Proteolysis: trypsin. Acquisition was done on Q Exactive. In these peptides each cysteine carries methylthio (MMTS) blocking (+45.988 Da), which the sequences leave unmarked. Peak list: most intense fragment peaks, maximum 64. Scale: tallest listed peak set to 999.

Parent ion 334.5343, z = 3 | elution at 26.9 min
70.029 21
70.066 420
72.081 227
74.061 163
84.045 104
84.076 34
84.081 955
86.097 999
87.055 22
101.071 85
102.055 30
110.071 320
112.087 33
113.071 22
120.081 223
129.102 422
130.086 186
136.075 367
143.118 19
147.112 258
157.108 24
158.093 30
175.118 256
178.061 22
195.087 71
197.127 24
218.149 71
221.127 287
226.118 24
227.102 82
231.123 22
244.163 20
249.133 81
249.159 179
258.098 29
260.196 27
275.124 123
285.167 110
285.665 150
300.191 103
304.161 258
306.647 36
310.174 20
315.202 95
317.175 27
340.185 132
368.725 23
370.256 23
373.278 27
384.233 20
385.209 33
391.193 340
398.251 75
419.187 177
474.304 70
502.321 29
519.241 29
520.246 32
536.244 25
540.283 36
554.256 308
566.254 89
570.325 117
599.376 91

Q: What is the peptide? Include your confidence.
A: KHHPELLK
Match confidence: very high, 99%

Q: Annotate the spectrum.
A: 70.07 is P immonium, 74.06 is y1++, 84.05 is E-H2O immonium, 84.08 is K-NH3 immonium, 86.10 is L/I immonium, 102.06 is E immonium, 110.07 is H immonium, 129.10 is y1-H2O, 130.09 is y1-NH3, 147.11 is y1, 249.13 is b2-NH3, 260.20 is y2, 300.19 is y5++, 306.65 is b5-NH3++, 340.19 is int PEL, 368.73 is y6++, 373.28 is y3, 385.21 is b3-H2O, 502.32 is y4, 599.38 is y5